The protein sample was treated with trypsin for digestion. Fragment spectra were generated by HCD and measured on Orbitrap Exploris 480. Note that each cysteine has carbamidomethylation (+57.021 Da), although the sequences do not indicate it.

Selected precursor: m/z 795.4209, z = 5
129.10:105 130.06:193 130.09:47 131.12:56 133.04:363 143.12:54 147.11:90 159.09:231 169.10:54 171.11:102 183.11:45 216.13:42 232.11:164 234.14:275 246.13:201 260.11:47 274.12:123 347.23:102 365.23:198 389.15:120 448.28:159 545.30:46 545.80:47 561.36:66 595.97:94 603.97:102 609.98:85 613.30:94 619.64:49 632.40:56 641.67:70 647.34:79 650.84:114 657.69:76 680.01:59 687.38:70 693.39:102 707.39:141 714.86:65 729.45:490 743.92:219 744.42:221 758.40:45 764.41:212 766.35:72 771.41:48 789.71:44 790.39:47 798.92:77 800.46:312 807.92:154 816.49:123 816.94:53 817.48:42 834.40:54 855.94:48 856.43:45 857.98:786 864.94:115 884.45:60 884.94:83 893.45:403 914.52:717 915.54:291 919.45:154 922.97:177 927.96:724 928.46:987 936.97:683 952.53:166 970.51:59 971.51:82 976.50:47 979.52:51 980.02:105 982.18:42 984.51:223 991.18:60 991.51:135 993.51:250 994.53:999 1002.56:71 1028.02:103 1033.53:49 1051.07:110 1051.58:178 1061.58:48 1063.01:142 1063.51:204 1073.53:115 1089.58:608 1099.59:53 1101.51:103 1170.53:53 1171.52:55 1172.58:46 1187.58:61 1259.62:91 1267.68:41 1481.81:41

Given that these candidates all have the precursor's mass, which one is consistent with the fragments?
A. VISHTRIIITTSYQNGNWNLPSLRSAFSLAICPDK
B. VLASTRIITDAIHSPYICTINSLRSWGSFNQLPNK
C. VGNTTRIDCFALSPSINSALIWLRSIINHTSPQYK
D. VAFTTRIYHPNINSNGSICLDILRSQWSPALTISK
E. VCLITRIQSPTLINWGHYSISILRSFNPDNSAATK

Select D (VAFTTRIYHPNINSNGSICLDILRSQWSPALTISK).

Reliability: 0.99
Interpreted peaks:
- y1-H2O+, 129.10
- y1-NH3+, 130.09
- imm C(cam), 133.04
- a2+, 143.12
- y1+, 147.11
- imm W, 159.09
- int(PA), 169.10
- b2+, 171.11
- y2-H2O+, 216.13
- y2+, 234.14
- int(IC-CO), 246.13
- int(IC), 274.12
- y3+, 347.23
- y7++, 365.23
- int(CLD), 389.15
- y4+, 448.28
- b9++, 545.30
- b9++ isotope, 545.80
- y5+, 561.36
- b16+++, 595.97
- y6+, 632.40
- b11++, 650.84
- y12++, 687.38
- b12++, 707.39
- y7+, 729.45
- y13++, 743.92
- y13++ isotope, 744.42
- b13++, 764.41
- b14-H2O++, 798.92
- y14++, 800.46
- b14++, 807.92
- b15-H2O++, 855.94
- b15-NH3++, 856.43
- y15++, 857.98
- b15++, 864.94
- b16-H2O++, 884.45
- b16-NH3++, 884.94
- b16++, 893.45
- y16++, 914.52
- b17-H2O++, 927.96
- b17-NH3++, 928.46
- b17++, 936.97
- b8+, 952.53
- b18-H2O++, 984.51
- b26+++, 991.18
- b26+++ isotope, 991.51
- b18++, 993.51
- y17++, 994.53
- y9+, 1002.56
- y18++, 1051.07
- y18++ isotope, 1051.58
- a9+, 1061.58
- b19++, 1073.53
- b9+, 1089.58
- b21++, 1187.58